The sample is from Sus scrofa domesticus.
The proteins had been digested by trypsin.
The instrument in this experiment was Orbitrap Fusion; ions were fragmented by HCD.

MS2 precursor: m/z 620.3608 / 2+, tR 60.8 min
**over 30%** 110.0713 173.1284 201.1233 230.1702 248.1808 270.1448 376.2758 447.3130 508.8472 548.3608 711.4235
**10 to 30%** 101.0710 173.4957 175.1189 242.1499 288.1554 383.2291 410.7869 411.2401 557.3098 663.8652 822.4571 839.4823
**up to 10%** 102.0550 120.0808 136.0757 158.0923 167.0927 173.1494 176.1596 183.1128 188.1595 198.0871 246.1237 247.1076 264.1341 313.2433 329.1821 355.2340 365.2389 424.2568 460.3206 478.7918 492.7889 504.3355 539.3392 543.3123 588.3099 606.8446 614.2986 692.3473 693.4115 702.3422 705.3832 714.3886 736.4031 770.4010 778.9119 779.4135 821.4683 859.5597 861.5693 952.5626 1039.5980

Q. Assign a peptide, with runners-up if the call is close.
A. SLSLQYTAK(tmt) [99%]

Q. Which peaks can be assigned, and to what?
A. 376.2758 = y1; 447.3130 = y2; 548.3608 = y3; 711.4235 = y4; 839.4823 = y5; 952.5626 = y6; 1039.5980 = y7; 201.1233 = b2; 288.1554 = b3; 693.4115 = y4-H2O; 821.4683 = y5-H2O; 822.4571 = y5-NH3; 411.2401 = y5-H2O 2+; 183.1128 = b2-H2O; 270.1448 = b3-H2O; 383.2291 = b4-H2O; 173.1284 = a2; 242.1499 = internal-LQ; 329.1821 = internal-SLQ; 101.0710 = Q immonium; 136.0757 = Y immonium; 230.1702 = whole tag